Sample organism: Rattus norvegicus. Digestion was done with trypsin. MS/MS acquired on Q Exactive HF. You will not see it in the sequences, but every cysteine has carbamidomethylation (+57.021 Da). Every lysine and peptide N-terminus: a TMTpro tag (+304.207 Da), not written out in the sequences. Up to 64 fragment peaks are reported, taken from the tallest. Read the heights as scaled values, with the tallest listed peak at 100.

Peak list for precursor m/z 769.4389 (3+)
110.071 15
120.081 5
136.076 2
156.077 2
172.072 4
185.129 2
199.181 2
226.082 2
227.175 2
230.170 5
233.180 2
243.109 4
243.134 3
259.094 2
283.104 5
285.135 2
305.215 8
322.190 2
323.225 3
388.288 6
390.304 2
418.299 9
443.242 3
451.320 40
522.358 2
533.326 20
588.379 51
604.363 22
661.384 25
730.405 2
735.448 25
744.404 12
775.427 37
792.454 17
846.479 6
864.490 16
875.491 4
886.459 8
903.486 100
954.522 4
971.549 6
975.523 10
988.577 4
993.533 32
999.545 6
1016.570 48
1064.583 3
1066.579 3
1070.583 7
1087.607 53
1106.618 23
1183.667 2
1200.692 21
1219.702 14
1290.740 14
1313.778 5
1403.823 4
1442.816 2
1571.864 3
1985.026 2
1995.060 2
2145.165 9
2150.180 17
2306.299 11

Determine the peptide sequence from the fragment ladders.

For the precursor at m/z 769.4389 in charge state 3+, the neutral mass is 2305.295 Da.

The y series is read from the C-terminus and starts from water plus a proton (19.018):
y1 451.320: +432.302 = K(+304.21)
y2 588.379: +137.059 = H
y3 735.448: +147.069 = F
y4 864.490: +129.042 = E
y5 993.533: +129.043 = E
y6 1106.618: +113.085 = L/I
y7 1219.702: +113.084 = L/I
y8 1290.740: +71.038 = A
y9 1403.823: +113.083 = L/I
The gap from the last y ion to the whole peptide (MH+) is 902.48, which corresponds to an open gap

For the b series, read from the N-terminus and start from a proton (1.007):
b1 418.299: +417.292 = L/I with the terminal +304.21
b2 533.326: +115.027 = D
b3 604.363: +71.037 = A
b4 661.384: +57.021 = G
b5 775.427: +114.043 = N
b6 903.486: +128.059 = Q
b7 1016.570: +113.084 = L/I
b8 1087.607: +71.037 = A
b9 1200.692: +113.085 = L/I
b10 1313.778: +113.086 = L/I
b11 1442.816: +129.038 = E
b12 1571.864: +129.048 = E
Gap between the last b ion and the whole peptide (MH+, less water): 716.43 = an open gap

Spectrum assigned to LDAGNQLALIEEFHK (calc. 2305.293 Da). The mass differences alone cannot distinguish L from I.

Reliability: 99%
Matched peaks: 451.32 (y(1) +K), 588.38 (y(2) +H), 735.45 (y(3) +F), 864.49 (y(4) +E), 993.53 (y(5) +E), 1106.62 (y(6) +I), 1219.70 (y(7) +L), 1290.74 (y(8) +A), 1403.82 (y(9) +L), 418.30 (b(1) +L), 533.33 (b(2) +D), 604.36 (b(3) +A), 661.38 (b(4) +G), 775.43 (b(5) +N), 903.49 (b(6) +Q), 1016.57 (b(7) +L), 1087.61 (b(8) +A), 1200.69 (b(9) +L), 1313.78 (b(10) +I), 1442.82 (b(11) +E), 1571.86 (b(12) +E), 846.48 (y(4)-18), 975.52 (y(5)-18), 886.46 (b(6)-17), 999.55 (b(7)-17), 1070.58 (b(8)-17), 1183.67 (b(9)-17), 390.30 (a(1)), 875.49 (a(6)), 988.58 (a(7)), 2306.30 (p), 172.07 (int. GN), 185.13 (int. LA), 199.18 (int. LI-28), 227.18 (int. LI), 243.11 (int. NQ), 243.13 (int. IE), 259.09 (int. EE), 285.14 (int. FH), 110.07 (H immonium), 120.08 (F immonium), 305.22 (cleaved tag)